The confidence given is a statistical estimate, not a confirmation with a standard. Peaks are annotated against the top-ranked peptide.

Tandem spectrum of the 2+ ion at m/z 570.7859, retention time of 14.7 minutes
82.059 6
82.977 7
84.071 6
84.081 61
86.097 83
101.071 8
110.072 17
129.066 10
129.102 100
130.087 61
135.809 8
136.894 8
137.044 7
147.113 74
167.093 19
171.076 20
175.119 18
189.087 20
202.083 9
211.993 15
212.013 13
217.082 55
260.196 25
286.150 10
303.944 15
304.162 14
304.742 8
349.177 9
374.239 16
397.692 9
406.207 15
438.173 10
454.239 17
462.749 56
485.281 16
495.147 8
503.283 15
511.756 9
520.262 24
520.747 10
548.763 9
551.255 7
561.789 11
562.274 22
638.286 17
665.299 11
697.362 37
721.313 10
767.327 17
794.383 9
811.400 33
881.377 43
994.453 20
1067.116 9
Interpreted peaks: {"imm. K-NH3": 84.081, "imm. L/I": 86.097, "imm. H": 110.072, "y1-H2O": 129.102, "y1-NH3": 130.087, "y1": 147.113, "a2": 189.087, "b2": 217.082, "y2": 260.196, "y3": 374.239, "y6-NH3^2": 397.692, "y6^2": 406.207, "internal-NH(cam)E": 438.173, "y7-NH3^2": 454.239, "y7^2": 462.749, "y4": 503.283, "y8-NH3^2": 511.756, "y8^2": 520.262, "internal-LNH(cam)E": 551.255, "precursor-H2O^2": 561.789, "precursor-NH3^2": 562.274, "b5": 638.286, "y5": 697.362, "b6": 767.327, "y6-NH3": 794.383, "y6": 811.400, "b7": 881.377, "b8": 994.453}
Rank 1: TDLNH(cam)ENLK
Reliability: 90%
Mods: carbamidomethylation on H5
Elemental formula: C47H77N15O18
Calculated mass: 1139.5571 Da
Explained intensity: 76%
Cleavages seen: 8 of 8
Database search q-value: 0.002
Protein: Creatine kinase M-type (Ckm, P07310)
Residues: 108-116
Measured neutral mass: 1139.557 Da

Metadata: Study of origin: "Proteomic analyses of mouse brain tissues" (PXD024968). The sample was sourced from Mus musculus. Digestion: trypsin. Fragmentation: HCD; instrument: Q Exactive HF.